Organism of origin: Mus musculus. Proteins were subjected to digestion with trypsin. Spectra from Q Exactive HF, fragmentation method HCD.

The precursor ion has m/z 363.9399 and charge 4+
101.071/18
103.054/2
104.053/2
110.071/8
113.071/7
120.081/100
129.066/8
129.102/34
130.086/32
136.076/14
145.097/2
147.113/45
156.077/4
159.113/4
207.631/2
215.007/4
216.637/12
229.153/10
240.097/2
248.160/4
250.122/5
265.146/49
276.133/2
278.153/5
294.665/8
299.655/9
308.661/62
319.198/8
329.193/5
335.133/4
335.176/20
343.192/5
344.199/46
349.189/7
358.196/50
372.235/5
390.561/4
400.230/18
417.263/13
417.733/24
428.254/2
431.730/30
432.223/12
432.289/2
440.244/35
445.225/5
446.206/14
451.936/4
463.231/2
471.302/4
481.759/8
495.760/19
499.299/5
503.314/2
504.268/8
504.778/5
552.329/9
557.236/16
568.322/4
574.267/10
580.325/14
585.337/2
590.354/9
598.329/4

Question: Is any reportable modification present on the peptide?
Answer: Yes. To be listed: deamidation on N4.

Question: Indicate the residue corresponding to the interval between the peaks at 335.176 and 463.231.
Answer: The gap amounts to 128.055; the matching residue is glutamine (Q) at residue mass 128.059.

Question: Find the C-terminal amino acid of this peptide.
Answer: That is lysine (K).

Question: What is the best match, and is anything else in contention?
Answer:
1. TRRN[Deamidated]SVFQQGMK - 98%

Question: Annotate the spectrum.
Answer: [(101.071, "imm. Q"), (104.053, "imm. M"), (120.081, "imm. F"), (129.102, "y1-H2O"), (130.086, "y1-NH3"), (147.113, "y1"), (207.631, "b3²⁺"), (265.146, "b4²⁺"), (276.133, "int(FQ)"), (278.153, "y2"), (299.655, "b5-H2O²⁺"), (308.661, "b5²⁺"), (335.176, "y3"), (349.189, "b6-H2O²⁺"), (358.196, "b6²⁺"), (431.730, "b7²⁺"), (445.225, "y4-H2O"), (446.206, "y4-NH3"), (463.231, "y4"), (495.760, "b8²⁺"), (574.267, "y5-NH3")]